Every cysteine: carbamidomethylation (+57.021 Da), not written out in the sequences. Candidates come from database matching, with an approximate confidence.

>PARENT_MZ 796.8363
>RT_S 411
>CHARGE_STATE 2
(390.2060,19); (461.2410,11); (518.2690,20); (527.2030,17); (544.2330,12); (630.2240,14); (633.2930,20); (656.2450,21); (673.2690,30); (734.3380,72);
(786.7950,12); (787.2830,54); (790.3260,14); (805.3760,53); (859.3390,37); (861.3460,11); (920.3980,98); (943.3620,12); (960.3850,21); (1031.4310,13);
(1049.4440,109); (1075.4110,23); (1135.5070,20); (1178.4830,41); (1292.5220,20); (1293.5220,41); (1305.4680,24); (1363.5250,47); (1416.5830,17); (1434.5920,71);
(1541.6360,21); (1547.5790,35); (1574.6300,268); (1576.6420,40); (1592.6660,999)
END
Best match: SAAANEEDATDGASQR
Conf.: 99%
Elemental formula: C60H97N21O30
Share of listed intensity explained: 74%
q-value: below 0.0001
Observed mass: 1591.658 Da
Order not shown by the fragments: S1-A2, S14-R16
Assigned peaks: y3 at 390.21, y4 at 461.24, y5 at 518.27, b6-NH3 at 527.20, b6 at 544.23, y6 at 633.29, b7-NH3 at 656.25, b7 at 673.27, y7 at 734.34, y8 at 805.38, b9 at 859.34, y9 at 920.40, b10-NH3 at 943.36, b10 at 960.39, y10-H2O at 1031.43, y10 at 1049.44, b11 at 1075.41, y11 at 1178.48, y12 at 1292.52, y14-H2O at 1416.58, y14 at 1434.59, precursor at 1592.67

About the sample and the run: Sample species: Periconia digitata. The sample: strain: Y3 (CNCM I-4278); material: mycelium. The digesting enzyme was trypsin. Data were collected on timsTOF Pro.